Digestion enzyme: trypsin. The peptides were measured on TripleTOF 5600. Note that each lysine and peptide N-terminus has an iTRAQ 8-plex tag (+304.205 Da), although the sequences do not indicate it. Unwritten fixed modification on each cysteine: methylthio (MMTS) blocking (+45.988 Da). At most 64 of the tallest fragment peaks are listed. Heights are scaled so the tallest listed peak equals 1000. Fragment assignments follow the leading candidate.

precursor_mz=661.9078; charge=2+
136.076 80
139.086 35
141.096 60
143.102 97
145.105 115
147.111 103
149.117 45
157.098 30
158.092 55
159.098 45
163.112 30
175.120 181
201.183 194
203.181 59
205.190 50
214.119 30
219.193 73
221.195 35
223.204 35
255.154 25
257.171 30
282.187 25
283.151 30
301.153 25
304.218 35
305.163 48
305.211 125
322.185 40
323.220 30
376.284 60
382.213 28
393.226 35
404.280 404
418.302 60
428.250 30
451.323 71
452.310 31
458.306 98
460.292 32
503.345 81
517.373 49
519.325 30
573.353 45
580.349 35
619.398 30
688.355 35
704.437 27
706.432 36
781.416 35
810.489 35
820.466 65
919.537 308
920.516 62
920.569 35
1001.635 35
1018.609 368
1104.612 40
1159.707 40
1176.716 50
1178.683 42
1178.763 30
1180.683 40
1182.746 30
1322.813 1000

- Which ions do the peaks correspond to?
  [(158.09, "y1-NH3"), (175.12, "y1"), (301.15, "internal VNS"), (305.16, "y2-NH3"), (305.21, "cleaved tag"), (322.19, "y2"), (376.28, "a1"), (393.23, "y3"), (404.28, "b1"), (428.25, "internal NSIL"), (503.35, "b2"), (619.40, "y5"), (704.44, "b4"), (706.43, "y6"), (820.47, "y7"), (919.54, "y8"), (1001.64, "b7"), (1322.81, "precursor")]

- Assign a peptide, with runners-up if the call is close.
  VVNSILAFR - very high

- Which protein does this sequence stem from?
  Aminoacylase-1 (ACY1, Q03154), residues 222 to 230.

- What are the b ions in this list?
  b1, b2, b4 and b7.

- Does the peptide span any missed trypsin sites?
  It has none.